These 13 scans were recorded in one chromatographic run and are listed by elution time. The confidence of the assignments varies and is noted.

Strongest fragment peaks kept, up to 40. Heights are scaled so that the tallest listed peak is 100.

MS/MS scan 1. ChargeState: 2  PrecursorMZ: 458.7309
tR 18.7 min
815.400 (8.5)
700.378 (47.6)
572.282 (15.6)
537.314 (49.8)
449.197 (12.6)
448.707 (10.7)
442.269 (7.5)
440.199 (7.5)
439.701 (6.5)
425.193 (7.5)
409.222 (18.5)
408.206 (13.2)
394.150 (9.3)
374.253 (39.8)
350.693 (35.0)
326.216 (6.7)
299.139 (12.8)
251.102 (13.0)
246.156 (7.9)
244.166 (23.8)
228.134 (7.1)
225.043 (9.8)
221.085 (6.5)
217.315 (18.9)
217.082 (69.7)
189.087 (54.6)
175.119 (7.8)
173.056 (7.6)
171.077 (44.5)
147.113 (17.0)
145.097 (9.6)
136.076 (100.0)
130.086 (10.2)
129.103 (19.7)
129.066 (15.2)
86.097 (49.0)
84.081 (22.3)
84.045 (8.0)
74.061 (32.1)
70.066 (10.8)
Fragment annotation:
147.113,y1 +K
374.253,y3 +AR
537.314,y4 +Y
700.378,y5 +Y
350.693,y5^2
815.400,y6 +D
408.206,y6^2
217.082,b2 +TD
129.103,y1-18
130.086,y1-17
74.061,a1
189.087,a2
84.081,imm K-17
136.076,imm Y
Match: TDYYARK
How sure: 0.99
Bonds covered: 5 of 6
Protein's organism: Mus musculus
Neutral mass: 915.447 Da

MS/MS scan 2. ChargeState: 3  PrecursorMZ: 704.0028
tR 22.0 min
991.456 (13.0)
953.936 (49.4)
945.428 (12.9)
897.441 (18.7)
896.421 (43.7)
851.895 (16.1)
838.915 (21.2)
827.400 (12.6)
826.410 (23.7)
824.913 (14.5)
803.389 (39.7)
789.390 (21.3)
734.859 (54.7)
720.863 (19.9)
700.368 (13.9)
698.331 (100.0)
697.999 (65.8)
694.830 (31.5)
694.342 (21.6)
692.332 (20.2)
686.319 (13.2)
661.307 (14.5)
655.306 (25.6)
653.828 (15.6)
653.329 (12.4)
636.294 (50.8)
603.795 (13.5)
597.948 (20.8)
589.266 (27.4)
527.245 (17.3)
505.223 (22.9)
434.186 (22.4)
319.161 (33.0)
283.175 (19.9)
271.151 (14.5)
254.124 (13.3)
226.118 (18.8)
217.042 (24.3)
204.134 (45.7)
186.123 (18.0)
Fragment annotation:
204.134,y2 +GK
319.161,y3 +D
434.186,y4 +D
505.223,y5 +A
851.895,y16^2
271.151,b2 +NR
653.329,b12^2
734.859,b13^2 +Y
803.389,b14^2 +H
838.915,b15^2 +A
896.421,b16^2 +D
953.936,b17^2 +D
186.123,y2-18
254.124,b2-17
945.428,b17-17^2
697.999,precursor-18^3
698.331,precursor-17^3
653.828,b12^2 M+1
Match: NRHPGWSRGSVAYHADDGK
How sure: 0.90
Bonds covered: 8 of 18
Protein's organism: Mus musculus
Neutral mass: 2108.987 Da

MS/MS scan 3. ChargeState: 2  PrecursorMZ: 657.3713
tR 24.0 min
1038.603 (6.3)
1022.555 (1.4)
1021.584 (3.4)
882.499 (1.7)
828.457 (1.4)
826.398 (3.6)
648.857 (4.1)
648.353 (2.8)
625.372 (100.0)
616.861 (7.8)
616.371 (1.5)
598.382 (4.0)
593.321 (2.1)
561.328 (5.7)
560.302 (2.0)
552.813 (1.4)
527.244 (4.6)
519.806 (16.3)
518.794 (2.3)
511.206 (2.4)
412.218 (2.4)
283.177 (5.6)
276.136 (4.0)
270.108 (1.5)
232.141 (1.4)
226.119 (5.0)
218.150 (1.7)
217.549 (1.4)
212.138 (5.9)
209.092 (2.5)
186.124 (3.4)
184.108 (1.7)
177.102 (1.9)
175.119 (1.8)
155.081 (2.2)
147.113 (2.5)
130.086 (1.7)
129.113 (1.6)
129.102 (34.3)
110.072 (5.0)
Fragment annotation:
175.119,y1 +R
232.141,y2 +G
598.382,y5 +PLR
828.457,y7 +TE
1038.603,y9 +PL
519.806,y9^2
593.321,y10^2 +M(ox)
276.136,b2 +KM(ox)
1021.584,y9-17
561.328,y10-64^2
212.138,b2-64
625.372,precursor-64^2
648.857,precursor-17^2
129.113,imm R
Match: KM(ox)PLTEPLRGR
How sure: 0.99
Bonds covered: 6 of 10
Protein's organism: Mus musculus
Neutral mass: 1312.728 Da

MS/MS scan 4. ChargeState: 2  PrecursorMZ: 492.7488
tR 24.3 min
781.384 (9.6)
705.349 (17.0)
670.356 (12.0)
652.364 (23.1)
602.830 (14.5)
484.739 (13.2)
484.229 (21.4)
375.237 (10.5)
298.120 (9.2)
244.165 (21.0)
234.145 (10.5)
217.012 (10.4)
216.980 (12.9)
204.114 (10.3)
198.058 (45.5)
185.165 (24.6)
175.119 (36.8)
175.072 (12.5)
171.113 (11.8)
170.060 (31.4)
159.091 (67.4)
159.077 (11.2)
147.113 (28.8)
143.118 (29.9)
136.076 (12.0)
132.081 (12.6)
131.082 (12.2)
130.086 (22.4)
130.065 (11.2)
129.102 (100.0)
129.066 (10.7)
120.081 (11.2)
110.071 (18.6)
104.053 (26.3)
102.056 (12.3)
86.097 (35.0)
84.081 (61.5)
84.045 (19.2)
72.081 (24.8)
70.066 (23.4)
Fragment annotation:
147.113,y1 +K
234.145,y2 +S
670.356,y6
129.102,y1-18
130.086,y1-17
781.384,y7-17
298.120,b2-17
484.229,precursor-17^2
84.045,imm Q-17
84.081,imm K-17
86.097,imm L/I
110.071,imm H
159.091,imm W
Match: WQDAHLSK
How sure: 0.90
Bonds covered: 3 of 7
Protein's organism: Mus musculus
Neutral mass: 983.483 Da

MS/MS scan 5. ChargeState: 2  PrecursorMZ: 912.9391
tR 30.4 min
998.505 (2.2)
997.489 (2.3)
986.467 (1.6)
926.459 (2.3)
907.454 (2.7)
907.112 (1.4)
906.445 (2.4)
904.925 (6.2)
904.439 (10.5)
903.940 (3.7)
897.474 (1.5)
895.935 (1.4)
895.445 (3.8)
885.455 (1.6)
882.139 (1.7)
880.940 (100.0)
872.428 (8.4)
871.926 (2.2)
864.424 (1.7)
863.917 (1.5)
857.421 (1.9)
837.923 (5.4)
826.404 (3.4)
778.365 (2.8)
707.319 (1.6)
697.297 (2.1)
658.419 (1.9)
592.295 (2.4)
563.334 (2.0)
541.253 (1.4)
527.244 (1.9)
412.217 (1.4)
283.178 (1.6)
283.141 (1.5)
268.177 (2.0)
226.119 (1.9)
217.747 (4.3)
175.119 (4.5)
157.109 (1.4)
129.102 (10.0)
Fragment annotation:
175.119,y1 +R
563.334,y4 +FIQ
857.421,b7
986.467,b8 +E
157.109,y1-18
268.177,b2-17
880.940,precursor-64^2
903.940,precursor-18^2
904.439,precursor-17^2
Match: RKPMSQEEM(ox)EFIQR
How sure: 0.85
Bonds covered: 4 of 13
Neutral mass: 1823.864 Da

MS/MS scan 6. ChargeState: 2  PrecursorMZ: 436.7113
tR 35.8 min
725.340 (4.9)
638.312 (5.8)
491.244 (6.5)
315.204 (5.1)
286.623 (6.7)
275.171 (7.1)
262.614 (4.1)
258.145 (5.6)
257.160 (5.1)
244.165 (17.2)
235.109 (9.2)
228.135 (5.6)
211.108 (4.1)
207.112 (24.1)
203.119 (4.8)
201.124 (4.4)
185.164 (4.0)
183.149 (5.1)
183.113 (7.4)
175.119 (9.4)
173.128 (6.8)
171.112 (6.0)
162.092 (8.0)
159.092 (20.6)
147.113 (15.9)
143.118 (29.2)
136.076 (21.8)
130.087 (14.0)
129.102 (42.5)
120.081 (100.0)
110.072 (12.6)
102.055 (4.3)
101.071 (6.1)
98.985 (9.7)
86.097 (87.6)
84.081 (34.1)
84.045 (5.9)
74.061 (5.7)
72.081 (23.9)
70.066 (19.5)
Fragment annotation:
147.113,y1 +K
275.171,y2 +Q
491.244,y4 +SE
638.312,y5 +F
725.340,y6 +S
235.109,b2 +FS
129.102,y1-18
130.087,y1-17
257.160,y2-18
258.145,y2-17
207.112,a2
84.045,imm E-18
84.081,imm K-17
101.071,imm Q
102.055,imm E
120.081,imm F
Match: FSFSEQK
How sure: 0.99
Bonds covered: 5 of 6
Protein's organism: Mus musculus
Neutral mass: 871.408 Da

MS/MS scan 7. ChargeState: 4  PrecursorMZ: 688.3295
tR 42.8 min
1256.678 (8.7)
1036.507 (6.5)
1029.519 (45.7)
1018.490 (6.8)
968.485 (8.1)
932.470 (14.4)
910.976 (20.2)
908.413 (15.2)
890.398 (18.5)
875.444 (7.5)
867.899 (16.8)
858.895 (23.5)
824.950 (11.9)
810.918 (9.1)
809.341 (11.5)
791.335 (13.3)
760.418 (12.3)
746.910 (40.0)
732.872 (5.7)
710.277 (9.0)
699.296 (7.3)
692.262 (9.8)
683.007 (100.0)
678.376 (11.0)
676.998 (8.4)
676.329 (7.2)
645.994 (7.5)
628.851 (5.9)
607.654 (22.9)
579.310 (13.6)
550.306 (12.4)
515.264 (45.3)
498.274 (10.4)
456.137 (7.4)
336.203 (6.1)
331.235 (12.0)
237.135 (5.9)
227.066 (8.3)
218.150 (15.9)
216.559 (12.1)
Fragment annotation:
218.150,y2 +AK
676.329,y12^2
732.872,y13^2 +I
810.918,y15^2 +GV
Match: HTEQSPTDAYGVINFQGGSHSYRAK
How sure: 0.60
Neutral mass: 2749.289 Da

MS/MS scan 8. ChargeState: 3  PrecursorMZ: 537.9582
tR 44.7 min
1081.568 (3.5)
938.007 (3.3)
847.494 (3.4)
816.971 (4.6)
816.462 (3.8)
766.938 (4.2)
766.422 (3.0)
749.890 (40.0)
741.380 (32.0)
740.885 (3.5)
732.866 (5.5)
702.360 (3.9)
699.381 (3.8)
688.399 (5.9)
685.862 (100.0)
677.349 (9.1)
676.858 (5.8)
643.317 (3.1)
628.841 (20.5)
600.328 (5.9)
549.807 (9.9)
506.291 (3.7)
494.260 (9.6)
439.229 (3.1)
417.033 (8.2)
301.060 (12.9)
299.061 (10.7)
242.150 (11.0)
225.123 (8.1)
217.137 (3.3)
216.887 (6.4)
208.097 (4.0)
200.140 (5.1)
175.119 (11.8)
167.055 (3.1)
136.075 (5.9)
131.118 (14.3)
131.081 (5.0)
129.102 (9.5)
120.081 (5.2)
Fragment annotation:
175.119,y1 +R
439.229,y3 +YT
699.381,y5 +FI
506.291,y8^2 +GVR
549.807,y9^2 +S
600.328,y10^2 +T
628.841,y11^2 +G
685.862,y12^2 +N
749.890,y13^2 +Q
242.150,b2 +IQ
1081.568,y9-17
676.858,y12-18^2
677.349,y12-17^2
740.885,y13-18^2
741.380,y13-17^2
225.123,b2-17
120.081,imm F
136.075,imm Y
Match: IQNGTSGVRFIYTR
How sure: 0.99
Bonds covered: 9 of 13
Protein's organism: Mus musculus
Neutral mass: 1610.853 Da

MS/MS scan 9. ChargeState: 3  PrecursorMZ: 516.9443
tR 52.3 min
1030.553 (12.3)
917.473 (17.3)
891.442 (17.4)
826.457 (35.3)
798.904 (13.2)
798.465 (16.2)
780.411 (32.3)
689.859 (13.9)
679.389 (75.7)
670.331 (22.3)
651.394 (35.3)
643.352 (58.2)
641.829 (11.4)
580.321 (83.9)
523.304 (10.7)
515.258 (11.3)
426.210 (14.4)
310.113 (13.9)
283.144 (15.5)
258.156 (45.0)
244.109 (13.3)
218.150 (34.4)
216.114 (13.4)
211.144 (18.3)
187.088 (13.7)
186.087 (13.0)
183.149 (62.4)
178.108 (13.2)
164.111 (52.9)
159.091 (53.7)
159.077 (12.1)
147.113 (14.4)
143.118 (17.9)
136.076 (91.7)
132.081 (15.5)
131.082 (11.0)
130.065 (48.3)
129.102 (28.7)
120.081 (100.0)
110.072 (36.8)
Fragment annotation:
147.113,y1 +K
689.859,y12^2
129.102,y1-18
143.118,a2
120.081,imm F
159.091,imm W
Match: AVFGGWTRGEVIEK
How sure: 0.60
Neutral mass: 1547.811 Da

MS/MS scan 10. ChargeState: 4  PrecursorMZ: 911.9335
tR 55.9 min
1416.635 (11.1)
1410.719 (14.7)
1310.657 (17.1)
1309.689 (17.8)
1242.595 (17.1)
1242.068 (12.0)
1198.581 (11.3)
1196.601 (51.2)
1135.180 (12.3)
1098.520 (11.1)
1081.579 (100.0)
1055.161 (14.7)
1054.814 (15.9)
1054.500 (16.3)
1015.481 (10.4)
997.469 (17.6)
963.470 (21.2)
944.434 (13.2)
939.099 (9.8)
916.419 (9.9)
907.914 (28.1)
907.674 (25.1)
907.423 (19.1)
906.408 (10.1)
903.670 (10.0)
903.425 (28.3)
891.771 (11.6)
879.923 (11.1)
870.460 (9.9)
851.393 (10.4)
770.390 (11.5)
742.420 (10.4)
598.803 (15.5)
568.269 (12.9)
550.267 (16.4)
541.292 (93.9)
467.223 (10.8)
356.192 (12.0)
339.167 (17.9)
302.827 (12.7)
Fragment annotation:
742.420,y5
1081.579,y8 +PNQ
541.292,y8^2
1196.601,y9 +D
598.803,y9^2
1309.689,y10 +L
1410.719,y11 +T
770.390,y12^2 +E
963.470,y16^2
1098.520,y19^2 +NGV
1242.068,y22^2 +TAD
944.434,y25^3 +PNH
1054.500,y29^3
1135.180,y31^3 +NQ
356.192,b3 +QLN
339.167,b3-17
467.223,b4-17
568.269,b5-17
851.393,b17-18^2
879.923,b18-18^2
907.423,precursor-18^4
907.674,precursor-17^4
Match: QLNQTASAPNHTADNGVGAEEETLDPNQYYKIR
How sure: 0.90
Bonds covered: 13 of 32
Protein's organism: Mus musculus
Neutral mass: 3643.705 Da

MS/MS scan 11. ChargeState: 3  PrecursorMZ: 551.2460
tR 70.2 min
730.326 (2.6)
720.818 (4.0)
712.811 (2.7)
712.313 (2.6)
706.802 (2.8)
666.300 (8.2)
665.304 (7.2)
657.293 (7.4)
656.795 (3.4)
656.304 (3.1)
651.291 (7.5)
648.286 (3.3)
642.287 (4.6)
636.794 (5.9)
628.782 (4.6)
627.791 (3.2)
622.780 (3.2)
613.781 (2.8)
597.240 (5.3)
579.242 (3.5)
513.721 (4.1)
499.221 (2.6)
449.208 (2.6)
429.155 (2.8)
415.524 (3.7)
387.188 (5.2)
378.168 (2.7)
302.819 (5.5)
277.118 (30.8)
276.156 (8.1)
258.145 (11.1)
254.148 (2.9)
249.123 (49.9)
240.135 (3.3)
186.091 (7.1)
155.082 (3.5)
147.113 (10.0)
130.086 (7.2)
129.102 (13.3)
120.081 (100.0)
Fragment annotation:
147.113,y1 +K
276.156,y2 +E
642.287,y10^2
706.802,y11^2 +E
240.135,b2 +(pyro)-QK
249.123,b4^2 +EQ
129.102,y1-18
130.086,y1-17
258.145,y2-18
387.188,y3-17
Match: (pyro)-QKEQQEYMEAQEK
How sure: 0.70
Other possibilities: ETNVSKEDTDQEEK (confidence 0.10)
Neutral mass: 1650.716 Da

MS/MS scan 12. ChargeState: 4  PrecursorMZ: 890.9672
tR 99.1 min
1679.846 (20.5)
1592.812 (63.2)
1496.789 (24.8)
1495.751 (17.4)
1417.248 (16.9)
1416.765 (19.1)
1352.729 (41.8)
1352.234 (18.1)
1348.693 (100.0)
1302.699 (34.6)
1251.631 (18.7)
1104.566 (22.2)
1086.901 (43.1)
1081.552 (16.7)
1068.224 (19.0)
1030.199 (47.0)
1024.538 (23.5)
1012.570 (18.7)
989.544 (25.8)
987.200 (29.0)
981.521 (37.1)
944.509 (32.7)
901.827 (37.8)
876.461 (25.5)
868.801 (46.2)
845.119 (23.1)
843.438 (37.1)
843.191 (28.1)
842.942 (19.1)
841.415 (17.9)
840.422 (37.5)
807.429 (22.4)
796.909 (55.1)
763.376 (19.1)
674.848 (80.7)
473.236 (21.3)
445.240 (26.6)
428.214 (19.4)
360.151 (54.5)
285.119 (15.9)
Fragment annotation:
763.376,y6
876.461,y7 +I
989.544,y8 +L
1104.566,y9 +D
1251.631,y10 +F
1348.693,y11 +P
674.848,y11^2
1495.751,y12 +F
1592.812,y13 +P
796.909,y13^2
1679.846,y14 +S
840.422,y14^2
807.429,y20^3
845.119,y21^3 +I
1302.699,y22^2 +A
868.801,y22^3
1352.234,y23^2 +V
901.827,y23^3
944.509,y24^3 +Q
987.200,y25^3 +Q
1030.199,y26^3 +E
1086.901,y28^3 +GL
360.151,b4
473.236,b5 +L
285.119,b3-18
1024.538,b19-18^2
445.240,a5
428.214,QGLE internal
1352.729,y23^2 M+1
Match: SSQGLEQQVAITRLEQISPFPFDLIMREAEK
How sure: 0.99
Bonds covered: 18 of 30
Protein's organism: Mus musculus
Neutral mass: 3559.840 Da

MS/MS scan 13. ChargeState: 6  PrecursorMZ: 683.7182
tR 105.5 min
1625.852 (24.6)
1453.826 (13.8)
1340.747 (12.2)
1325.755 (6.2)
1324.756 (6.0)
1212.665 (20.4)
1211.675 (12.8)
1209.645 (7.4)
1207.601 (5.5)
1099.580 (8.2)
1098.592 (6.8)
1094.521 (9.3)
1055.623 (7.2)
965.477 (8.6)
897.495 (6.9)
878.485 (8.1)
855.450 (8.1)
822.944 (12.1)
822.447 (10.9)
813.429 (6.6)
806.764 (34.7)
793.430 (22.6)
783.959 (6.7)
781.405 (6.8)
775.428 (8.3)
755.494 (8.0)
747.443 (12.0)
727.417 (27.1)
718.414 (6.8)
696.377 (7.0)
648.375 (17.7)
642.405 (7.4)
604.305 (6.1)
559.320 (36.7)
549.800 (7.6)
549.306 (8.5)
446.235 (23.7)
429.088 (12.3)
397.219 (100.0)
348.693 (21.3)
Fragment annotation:
446.235,y4
559.320,y5 +I
696.377,y6 +H
348.693,y6^2
793.430,y7 +P
397.219,y7^2
965.477,y9 +GD
1094.521,y10 +E
1207.601,y11 +L
604.305,y11^2
1209.645,y22^2
806.764,y22^3
783.959,b13^2
775.428,y7-18
Match: LLGDINWLRPFLKIPSAELRPLFSILEGDPHISSPR
How sure: 0.90
Bonds covered: 9 of 35
Neutral mass: 4096.266 Da

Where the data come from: The sample analysed here came from Mus musculus. Sample conditions: strain: NRAS-mutated mouse melanoma cells; material: cultured melanoma cells; medium: HAM F-12 with 10% fetal bovine serum; extract: anti-ARAF immunoprecipitation, on-bead tryptic digest. Enzymatic digestion was performed using trypsin. Which instrument and fragmentation? Q Exactive HF-X and HCD.